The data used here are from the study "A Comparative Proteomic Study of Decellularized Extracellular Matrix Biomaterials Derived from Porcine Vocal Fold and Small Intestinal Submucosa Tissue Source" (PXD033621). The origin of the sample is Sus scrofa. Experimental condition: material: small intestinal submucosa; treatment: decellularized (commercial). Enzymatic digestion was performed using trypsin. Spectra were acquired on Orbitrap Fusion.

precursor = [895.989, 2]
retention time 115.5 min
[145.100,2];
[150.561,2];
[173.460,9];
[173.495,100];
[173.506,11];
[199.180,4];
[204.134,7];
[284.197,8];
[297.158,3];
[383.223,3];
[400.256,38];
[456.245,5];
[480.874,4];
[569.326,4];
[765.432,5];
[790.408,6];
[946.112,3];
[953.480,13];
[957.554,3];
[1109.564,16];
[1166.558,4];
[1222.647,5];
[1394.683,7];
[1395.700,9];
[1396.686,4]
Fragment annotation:
y(2) +GK 204.134
y(4) +PV 400.256
y(8) 790.408
y(9) +Y 953.480
y(11) +GV 1109.564
y(12) +L 1222.647
y(14) +GD 1394.683
b(3) +ILG 284.197
b(6) +LGD 569.326
y(4)-NH3 383.223
a(2) 199.180
Shortlist:
1. ILGLGDLGVYGM(+31.99)GIPVGK (40%)